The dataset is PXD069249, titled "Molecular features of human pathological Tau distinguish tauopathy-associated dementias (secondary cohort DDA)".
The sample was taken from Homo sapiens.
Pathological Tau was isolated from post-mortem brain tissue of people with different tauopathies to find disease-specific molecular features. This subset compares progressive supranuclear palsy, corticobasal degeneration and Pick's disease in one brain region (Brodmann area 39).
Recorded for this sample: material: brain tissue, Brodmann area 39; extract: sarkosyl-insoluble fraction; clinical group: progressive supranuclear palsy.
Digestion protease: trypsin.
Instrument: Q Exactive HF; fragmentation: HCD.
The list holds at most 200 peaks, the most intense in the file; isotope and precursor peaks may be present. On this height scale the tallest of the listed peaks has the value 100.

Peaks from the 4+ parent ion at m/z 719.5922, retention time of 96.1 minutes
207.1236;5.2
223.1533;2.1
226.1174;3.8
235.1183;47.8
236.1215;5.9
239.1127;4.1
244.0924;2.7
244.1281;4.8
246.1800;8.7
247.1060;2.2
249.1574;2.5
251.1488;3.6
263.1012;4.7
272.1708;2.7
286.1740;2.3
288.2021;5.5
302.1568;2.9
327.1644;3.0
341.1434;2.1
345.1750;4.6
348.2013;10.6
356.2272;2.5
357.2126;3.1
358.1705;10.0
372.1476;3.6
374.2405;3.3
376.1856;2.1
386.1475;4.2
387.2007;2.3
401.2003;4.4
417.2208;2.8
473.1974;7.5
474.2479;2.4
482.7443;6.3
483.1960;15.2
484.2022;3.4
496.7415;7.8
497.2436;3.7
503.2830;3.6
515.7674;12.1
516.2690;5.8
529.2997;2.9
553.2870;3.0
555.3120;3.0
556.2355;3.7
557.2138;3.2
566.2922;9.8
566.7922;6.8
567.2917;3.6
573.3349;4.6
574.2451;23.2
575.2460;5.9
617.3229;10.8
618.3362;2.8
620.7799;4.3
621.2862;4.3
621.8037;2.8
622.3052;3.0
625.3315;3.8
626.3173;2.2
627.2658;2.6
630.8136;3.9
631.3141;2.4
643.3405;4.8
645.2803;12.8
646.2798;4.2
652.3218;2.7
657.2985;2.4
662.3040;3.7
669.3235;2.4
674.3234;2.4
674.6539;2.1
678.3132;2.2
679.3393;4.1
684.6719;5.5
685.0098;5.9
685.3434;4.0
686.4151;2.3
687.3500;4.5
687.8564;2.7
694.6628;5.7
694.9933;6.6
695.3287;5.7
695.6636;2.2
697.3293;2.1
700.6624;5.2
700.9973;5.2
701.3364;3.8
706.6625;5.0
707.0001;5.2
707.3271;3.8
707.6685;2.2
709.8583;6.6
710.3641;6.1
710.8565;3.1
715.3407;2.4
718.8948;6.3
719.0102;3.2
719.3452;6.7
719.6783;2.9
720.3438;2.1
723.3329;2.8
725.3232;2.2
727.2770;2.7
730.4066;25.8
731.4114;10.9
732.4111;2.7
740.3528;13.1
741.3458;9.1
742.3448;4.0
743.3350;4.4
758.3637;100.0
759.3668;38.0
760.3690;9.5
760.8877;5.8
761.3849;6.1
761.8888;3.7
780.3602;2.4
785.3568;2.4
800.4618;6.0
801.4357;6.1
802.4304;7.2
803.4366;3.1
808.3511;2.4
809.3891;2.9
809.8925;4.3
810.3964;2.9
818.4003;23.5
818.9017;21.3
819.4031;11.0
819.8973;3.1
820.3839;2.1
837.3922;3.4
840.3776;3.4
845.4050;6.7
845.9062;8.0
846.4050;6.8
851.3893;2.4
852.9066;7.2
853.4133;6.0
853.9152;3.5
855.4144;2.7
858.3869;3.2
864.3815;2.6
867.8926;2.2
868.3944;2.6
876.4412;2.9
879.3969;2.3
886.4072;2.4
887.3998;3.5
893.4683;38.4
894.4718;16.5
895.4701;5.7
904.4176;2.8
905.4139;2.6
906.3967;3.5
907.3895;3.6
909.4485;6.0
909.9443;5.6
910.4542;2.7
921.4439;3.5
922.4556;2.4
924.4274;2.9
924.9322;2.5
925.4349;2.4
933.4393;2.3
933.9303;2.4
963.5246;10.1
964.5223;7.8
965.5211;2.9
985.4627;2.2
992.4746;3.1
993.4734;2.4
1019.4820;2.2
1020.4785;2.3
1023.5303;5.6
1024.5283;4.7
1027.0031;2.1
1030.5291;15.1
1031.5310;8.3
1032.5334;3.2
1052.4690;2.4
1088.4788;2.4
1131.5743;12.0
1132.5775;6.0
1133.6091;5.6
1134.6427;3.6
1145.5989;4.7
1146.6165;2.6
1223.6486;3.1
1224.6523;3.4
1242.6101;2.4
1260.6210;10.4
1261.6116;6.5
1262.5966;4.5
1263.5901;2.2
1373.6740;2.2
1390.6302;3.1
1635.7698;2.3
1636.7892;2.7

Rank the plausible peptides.
LATDKNDPHLC(diox)DFIETHYLNEQVK (90%)

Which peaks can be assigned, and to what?
207.1236 -> int. PH-CO; 223.1533 -> int. HL-CO; 235.1183 -> int. PH; 236.1215 -> int. PH iso1; 239.1127 -> int. TH; 244.0924 -> int. NE; 244.1281 -> int. DK; 246.1800 -> y2; 251.1488 -> int. HL; 263.1012 -> int. DF; 286.1740 -> b3; 327.1644 -> int. TDK-H2O; 345.1750 -> int. TDK; 348.2013 -> int. PHL; 356.2272 -> y3-H2O; 357.2126 -> y3-NH3; 358.1705 -> int. DKN; 372.1476 -> int. NEQ; 374.2405 -> y3; 376.1856 -> int. DFI; 386.1475 -> int. HLC(diox); 401.2003 -> b4; 473.1974 -> int. DKND; 496.7415 -> b9^2+; 497.2436 -> b9^2+ iso1; 503.2830 -> y4; 515.7674 -> y8^2+; 516.2690 -> y8^2+ iso1; 529.2997 -> b5; 553.2870 -> b10^2+; 566.2922 -> y9^2+; 566.7922 -> y9^2+ iso1; 567.2917 -> y9^2+ iso2; 617.3229 -> y5; 620.7799 -> b11^2+; 621.2862 -> b11^2+ iso1; 621.8037 -> y10-H2O^2+; 622.3052 -> y10-NH3^2+; 625.3315 -> b6-H2O; 626.3173 -> b6-NH3; 630.8136 -> y10^2+; 631.3141 -> y10^2+ iso1; 643.3405 -> b6; 674.3234 -> y16^3+; 674.6539 -> y16^3+ iso1; 687.3500 -> y11^2+; 687.8564 -> y11^2+ iso1; 706.6625 -> y17^3+; 707.0001 -> y17^3+ iso1; 715.3407 -> p-NH3^4+; 730.4066 -> y6; 731.4114 -> y6 iso1; 732.4111 -> y6 iso2; 740.3528 -> b7-H2O; 741.3458 -> b7-NH3; 742.3448 -> b7-NH3 iso1; 758.3637 -> b7; 759.3668 -> b7 iso1; 760.3690 -> b7 iso2; 760.8877 -> y12^2+; 761.3849 -> y12^2+ iso1; 761.8888 -> y12^2+ iso2; 809.3891 -> y13-H2O^2+; 809.8925 -> y13-NH3^2+; 810.3964 -> y13-NH3^2+ iso1; 818.4003 -> y13^2+; 818.9017 -> y13^2+ iso1; 819.4031 -> y13^2+ iso2; 819.8973 -> y13^2+ iso3; 855.4144 -> b8; 864.3815 -> b15-NH3^2+; 876.4412 -> y7-NH3; 893.4683 -> y7; 894.4718 -> y7 iso1; 895.4701 -> y7 iso2; 933.4393 -> y15-H2O^2+; 992.4746 -> b9; 993.4734 -> b9 iso1; 1030.5291 -> y8; 1031.5310 -> y8 iso1; 1032.5334 -> y8 iso2; 1131.5743 -> y9; 1132.5775 -> y9 iso1; 1242.6101 -> y10-H2O; 1260.6210 -> y10

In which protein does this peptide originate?
Ferritin heavy chain (FTH1, P02794), residues 121 to 144.

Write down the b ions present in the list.
b3, b4, b5, b6, b7, b8, b9, b10 and b11.

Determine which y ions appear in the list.
y2, y3, y4, y5, y6, y7, y8, y9, y10, y11, y12, y13, y16 and y17.

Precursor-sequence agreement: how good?
theoretical_mz=719.5946; error=-3.4 ppm.